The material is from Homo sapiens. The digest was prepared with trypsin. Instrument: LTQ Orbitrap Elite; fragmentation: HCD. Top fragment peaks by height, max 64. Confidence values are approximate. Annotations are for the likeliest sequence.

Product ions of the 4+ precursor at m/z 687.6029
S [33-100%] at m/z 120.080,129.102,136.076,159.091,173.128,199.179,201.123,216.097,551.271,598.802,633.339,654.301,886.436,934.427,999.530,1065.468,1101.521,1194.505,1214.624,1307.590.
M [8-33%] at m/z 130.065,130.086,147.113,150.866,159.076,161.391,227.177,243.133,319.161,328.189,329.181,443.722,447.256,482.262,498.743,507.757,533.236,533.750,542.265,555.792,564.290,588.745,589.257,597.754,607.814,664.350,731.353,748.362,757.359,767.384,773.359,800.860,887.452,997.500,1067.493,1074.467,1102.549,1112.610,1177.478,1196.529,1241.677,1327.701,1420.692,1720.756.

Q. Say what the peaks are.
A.
147.11: y1 +K
319.16: y3 +GD
447.26: y4 +K
633.34: y5 +W
748.36: y6 +D
934.43: y7 +E[Carbamidomethyl]
1065.47: y8 +M
533.24: y8^2
1194.51: y9 +E
597.75: y9^2
1307.59: y10 +I
654.30: y10^2
767.38: y12^2 +LL
201.12: b2 +IS
329.18: b3 +Q
1214.62: b11
607.81: b11^2
1327.70: b12 +L
664.35: b12^2
129.10: y1-H2O
130.09: y1-NH3
1177.48: y9-NH3
598.80: b11-H2O^2
173.13: a2
199.18: int(LL-CO)
216.10: int(SQ)
227.18: int(LL)
243.13: int(EL)
159.09: immonium W

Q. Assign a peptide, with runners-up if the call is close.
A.
- ISQLTRMGPTELLIEME[Carbamidomethyl]DWKGDK [high]

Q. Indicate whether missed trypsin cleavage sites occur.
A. Yes, 2: after R6 and K20.

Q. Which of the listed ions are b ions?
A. b2, b3, b11 and b12.

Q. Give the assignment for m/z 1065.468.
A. mz=1065.468; ion=y8; description=the last 8 residues (MEDWKGDK), charge 1+